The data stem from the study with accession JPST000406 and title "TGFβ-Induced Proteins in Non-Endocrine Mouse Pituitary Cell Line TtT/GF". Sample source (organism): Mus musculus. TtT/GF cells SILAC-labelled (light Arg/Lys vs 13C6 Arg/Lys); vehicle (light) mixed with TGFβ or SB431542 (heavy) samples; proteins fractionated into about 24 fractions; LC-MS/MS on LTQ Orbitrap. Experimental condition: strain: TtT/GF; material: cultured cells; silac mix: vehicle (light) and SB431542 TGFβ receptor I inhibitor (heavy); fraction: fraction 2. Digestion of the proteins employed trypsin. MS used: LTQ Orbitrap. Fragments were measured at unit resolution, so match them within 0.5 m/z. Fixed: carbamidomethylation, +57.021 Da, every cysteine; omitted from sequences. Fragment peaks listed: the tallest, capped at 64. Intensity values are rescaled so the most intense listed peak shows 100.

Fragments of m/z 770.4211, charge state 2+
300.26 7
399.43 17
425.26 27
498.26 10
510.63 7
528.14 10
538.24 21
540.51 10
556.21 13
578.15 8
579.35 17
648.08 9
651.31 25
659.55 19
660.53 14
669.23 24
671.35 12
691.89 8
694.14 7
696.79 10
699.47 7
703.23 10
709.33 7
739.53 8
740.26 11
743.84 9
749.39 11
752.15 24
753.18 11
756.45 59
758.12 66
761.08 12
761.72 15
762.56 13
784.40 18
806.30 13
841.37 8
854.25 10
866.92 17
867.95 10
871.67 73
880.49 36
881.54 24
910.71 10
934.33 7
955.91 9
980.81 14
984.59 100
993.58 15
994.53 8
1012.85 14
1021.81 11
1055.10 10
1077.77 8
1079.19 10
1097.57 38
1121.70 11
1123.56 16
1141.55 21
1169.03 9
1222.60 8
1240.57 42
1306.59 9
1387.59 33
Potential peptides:
* EELALLDGSNVVFK(+6.02) | 0.99
Theoretical neutral mass: 1538.8288 Da
Share of listed intensity explained: 51%
Cleavages seen: 9 of 13
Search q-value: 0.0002
Protein: Prefoldin subunit 6 (Pfdn6, Q03958)
Organism: Mus musculus
Order not shown by the fragments: E1-A4, S9-N10
Peak annotations:
300.26	y_2
399.43	y_3
425.26	b_4-H2O
498.26	y_4
528.14	a_5
538.24	b_5-H2O
556.21	b_5
651.31	b_6-H2O
669.23	b_6
699.47	y_6
756.45	y_7
761.72	precursor-H2O²⁺
784.40	b_7
841.37	b_8
871.67	y_8
984.59	y_9
1097.57	y_10
1123.56	b_11-H2O
1141.55	b_11
1222.60	b_12-H2O
1240.57	b_12
1387.59	b_13